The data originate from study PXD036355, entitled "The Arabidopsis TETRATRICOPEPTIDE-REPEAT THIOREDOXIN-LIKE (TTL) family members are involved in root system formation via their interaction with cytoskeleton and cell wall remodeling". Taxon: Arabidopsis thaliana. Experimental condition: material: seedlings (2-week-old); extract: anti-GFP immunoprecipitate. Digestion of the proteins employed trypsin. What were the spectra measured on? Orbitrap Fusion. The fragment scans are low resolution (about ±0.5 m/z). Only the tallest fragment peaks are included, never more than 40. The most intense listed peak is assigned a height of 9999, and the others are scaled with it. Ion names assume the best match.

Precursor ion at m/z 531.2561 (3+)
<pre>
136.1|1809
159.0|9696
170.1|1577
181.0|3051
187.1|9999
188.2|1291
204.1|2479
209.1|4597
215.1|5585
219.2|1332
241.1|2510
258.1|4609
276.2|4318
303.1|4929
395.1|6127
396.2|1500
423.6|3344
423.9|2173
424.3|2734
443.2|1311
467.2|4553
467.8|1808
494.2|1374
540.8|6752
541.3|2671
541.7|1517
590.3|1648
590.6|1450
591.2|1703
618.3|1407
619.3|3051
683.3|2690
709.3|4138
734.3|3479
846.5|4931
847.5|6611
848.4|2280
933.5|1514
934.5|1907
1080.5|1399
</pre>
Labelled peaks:
| m/z | ion |
|---|---|
| 204.1 | y2 |
| 303.1 | y3 |
| 709.3 | y7 |
| 846.5 | y8 |
| 423.6 | y8²⁺ |
| 933.5 | y9 |
| 467.2 | y9²⁺ |
| 1080.5 | y10 |
| 540.8 | y10²⁺ |
| 590.3 | y11²⁺ |
| 683.3 | y12²⁺ |
| 209.1 | b2-H2O |
| 395.1 | b3-H2O |
| 494.2 | b4-H2O |
| 136.1 | immonium Y |
| 159.0 | immonium W |
| 396.2 | b3-H2O+i |
Proposed sequence: EPWVFSHAGYDVGK
Confidence: confident
Modified residues: none | Chemical formula: C75H102N18O21 | Calculated monoisotopic mass: 1590.7467 Da | Precursor mass error: -0.1 ppm | Share of listed intensity explained: 48% | Bonds covered: 8 of 13 | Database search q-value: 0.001 | Precursor neutral mass: 1590.746 Da | Order not shown by the fragments: E1-P2, A8-D11, G13-K14